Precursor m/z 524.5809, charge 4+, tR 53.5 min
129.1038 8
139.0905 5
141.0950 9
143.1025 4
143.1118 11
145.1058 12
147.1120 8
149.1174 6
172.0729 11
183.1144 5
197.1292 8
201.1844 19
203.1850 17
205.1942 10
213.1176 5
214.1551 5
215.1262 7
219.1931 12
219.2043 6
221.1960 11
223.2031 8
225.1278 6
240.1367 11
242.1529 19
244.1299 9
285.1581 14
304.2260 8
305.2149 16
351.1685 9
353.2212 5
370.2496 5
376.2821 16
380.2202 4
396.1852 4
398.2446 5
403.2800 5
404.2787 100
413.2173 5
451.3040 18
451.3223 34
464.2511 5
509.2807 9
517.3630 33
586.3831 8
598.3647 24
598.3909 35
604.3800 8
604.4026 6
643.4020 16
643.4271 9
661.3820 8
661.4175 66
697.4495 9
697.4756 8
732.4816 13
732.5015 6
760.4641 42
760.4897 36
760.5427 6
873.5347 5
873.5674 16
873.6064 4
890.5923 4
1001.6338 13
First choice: [iTRAQ8plex]-VISGVLQLGNIVFK[iTRAQ8plex] - 0.99
Elemental formula: C84[13C]14H167N23[15N]2O24
Monoisotopic mass: 2094.3026 Da
Precursor error: -3.9 ppm
Intensity explained: 51%
Bond coverage: 10 of 13
Organism: Felis catus
Labelled peaks:
y1 451.3223
y2 598.3909
y3 697.4495
b1 404.2787
b2 517.3630
b3 604.4026
b4 661.4175
b5 760.4897
b6 873.5674
b7 1001.6338
b3-H2O 586.3831
b4-H2O 643.4020
a1 376.2821
internal GN 172.0729
internal SGV 244.1299
internal LGN 285.1581
internal QLGN 413.2173
intact tag 305.2149

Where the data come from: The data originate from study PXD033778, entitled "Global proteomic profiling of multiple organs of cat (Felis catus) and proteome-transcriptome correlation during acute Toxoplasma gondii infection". The sample was prepared from Felis catus. Recorded for this sample: time: 7 days post-infection. The protease here was trypsin. Tandem mass spectra were obtained on TripleTOF 5600.